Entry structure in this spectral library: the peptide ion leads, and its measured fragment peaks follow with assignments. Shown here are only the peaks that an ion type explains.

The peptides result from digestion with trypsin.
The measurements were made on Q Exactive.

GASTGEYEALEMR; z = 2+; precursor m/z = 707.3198
(101.071 26) [a2]|(102.055 5) [imm. E]|(129.066 38) [b2]|(136.076 27) [imm. Y]|(159.076 12) [internal-AS]|(161.092 8) [internal-ST-CO]|(171.076 22) [internal-ST-H2O]|(175.119 29) [y1]|(189.086 9) [internal-ST]|(198.088 25) [b3-H2O]
(216.097 12) [b3]|(288.119 5) [internal-TGE]|(289.133 11) [y2-NH3]|(299.132 5) [b4-H2O]|(306.159 45) [y2]|(435.203 12) [y3]|(548.287 16) [y4]|(619.322 52) [y5]|(748.368 57) [y6]|(911.429 100) [y7]
(1040.464 15) [y8]|(1097.495 66) [y9]
Certainty: very high, 99%

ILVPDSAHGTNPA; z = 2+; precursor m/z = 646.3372
(110.072 13) [imm. H]|(187.108 38) [y2]|(195.088 4) [internal-HG]|(199.181 92) [a2]|(209.103 1) [internal-AH]|(213.087 2) [internal-PD]|(227.176 100) [b2]|(278.125 2) [internal-SAH-H2O]|(296.135 4) [internal-SAH]|(300.119 2) [internal-PDS]
(301.150 1) [y3]|(326.241 2) [b3]|(371.154 2) [internal-PDSA]|(410.181 7) [internal-HGTN]|(483.717 1) [y10 2+]|(508.217 15) [internal-PDSAH]|(578.263 1) [y6-H2O]|(596.281 14) [y6]|(754.351 3) [y8]|(869.378 2) [y9]
(948.417 6) [y10-H2O]|(949.402 5) [y10-NH3]|(966.428 38) [y10]|(1065.491 4) [y11]
Certainty: very high, 99%